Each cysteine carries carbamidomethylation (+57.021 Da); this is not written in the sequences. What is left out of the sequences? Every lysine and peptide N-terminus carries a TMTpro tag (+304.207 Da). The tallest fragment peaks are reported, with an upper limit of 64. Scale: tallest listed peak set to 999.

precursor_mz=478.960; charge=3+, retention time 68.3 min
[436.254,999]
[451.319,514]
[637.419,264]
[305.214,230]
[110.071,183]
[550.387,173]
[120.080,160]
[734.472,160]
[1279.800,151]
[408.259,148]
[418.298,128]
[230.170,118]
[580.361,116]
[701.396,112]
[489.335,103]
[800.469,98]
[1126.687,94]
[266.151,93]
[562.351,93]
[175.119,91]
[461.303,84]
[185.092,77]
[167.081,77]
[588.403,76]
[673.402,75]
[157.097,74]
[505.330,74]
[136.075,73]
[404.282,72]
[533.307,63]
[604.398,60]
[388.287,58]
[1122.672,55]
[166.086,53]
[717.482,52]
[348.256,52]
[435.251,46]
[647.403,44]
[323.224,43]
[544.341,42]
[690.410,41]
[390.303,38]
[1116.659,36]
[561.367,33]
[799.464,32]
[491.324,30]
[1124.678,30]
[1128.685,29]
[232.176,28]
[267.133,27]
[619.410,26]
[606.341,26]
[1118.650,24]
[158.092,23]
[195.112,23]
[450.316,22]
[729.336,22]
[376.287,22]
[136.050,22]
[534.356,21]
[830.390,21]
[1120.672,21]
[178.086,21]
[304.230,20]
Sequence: MPPAPSVK
Confidence: secure, 99%
Also possible: nothing close
Molecular formula: C53[13C]14H113N11[15N]4O16S | Calculated monoisotopic mass: 1433.8562 Da | Explained intensity: 53% | From protein: BAR/IMD domain-containing adapter protein 2-like 1 (Baiap2l1, Q9DBJ3) | Residues: 284-291 | Order not fixed by the main ion series: P3-A4
Ion assignments:
ion	m/z
PS-CO internal	157.097
PS-H2O internal	167.081
PS internal	185.092
PP internal	195.112
PPA internal	266.151
whole tag	305.214
a1	408.259
b1	436.254
y1	451.319
b2	533.307
y2	550.387
y3-H2O	619.410
y3	637.419
a4	673.402
b4	701.396
y4	734.472

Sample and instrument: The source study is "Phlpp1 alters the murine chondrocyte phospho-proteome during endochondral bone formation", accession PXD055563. Origin (species): Mus musculus. Conditions of this sample: material: chondrocytes; extract: total protein (unenriched); fraction: 02. Peptides were generated by digestion with trypsin. Mass spectrometer: Orbitrap Fusion Lumos.